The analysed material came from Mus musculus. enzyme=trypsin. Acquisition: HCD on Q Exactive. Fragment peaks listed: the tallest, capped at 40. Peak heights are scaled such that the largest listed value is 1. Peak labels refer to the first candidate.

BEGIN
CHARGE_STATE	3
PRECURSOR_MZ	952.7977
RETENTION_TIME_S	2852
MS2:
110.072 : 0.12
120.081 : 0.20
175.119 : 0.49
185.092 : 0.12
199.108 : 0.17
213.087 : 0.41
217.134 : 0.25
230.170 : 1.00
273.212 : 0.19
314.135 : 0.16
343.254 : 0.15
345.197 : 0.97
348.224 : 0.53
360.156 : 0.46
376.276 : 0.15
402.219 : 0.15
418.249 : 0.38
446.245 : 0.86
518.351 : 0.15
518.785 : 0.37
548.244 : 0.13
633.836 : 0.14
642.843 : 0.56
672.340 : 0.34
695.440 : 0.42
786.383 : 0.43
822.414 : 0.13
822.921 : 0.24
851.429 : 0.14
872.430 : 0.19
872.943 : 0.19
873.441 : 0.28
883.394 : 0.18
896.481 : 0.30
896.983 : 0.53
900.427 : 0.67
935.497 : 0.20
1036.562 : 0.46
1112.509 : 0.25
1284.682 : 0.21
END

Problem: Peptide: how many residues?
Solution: Residues: 20.

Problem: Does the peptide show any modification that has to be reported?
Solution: Yes, it bears a TMT 6/10/11-plex tag on the N-terminus, deamidation on N17 and a TMT 6/10/11-plex tag on K19.

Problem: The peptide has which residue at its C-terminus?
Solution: It is arginine (R).

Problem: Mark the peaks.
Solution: 120.081 (imm F), 175.119 (y_1), 185.092 (internal PD-CO), 199.108 (internal TP), 213.087 (internal PD), 230.170 (intact tag), 314.135 (internal PDT), 345.197 (b_1), 348.224 (y_3^2+), 360.156 (internal PFD), 418.249 (a_2), 446.245 (b_2), 518.785 (y_6^2+), 633.836 (y_8-H2O^2+), 642.843 (y_8^2+), 672.340 (b_4), 695.440 (y_3), 786.383 (b_5), 822.414 (y_11^2+), 822.921 (y_11^2+ isotope), 872.430 (a_6), 872.943 (y_12^2+), 873.441 (y_12^2+ isotope), 883.394 (b_6-NH3), 900.427 (b_6), 1036.562 (y_6), 1112.509 (b_8), 1284.682 (y_8)

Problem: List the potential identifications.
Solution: (tmt)-DTPENNPDTPFDFTPEN(deam)YK(tmt)R
ID confidence: 0.99

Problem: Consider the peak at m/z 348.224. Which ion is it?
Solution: m/z 348.224 is assigned as y_3^2+, that is, the last 3 residues (YKR), charge 2+.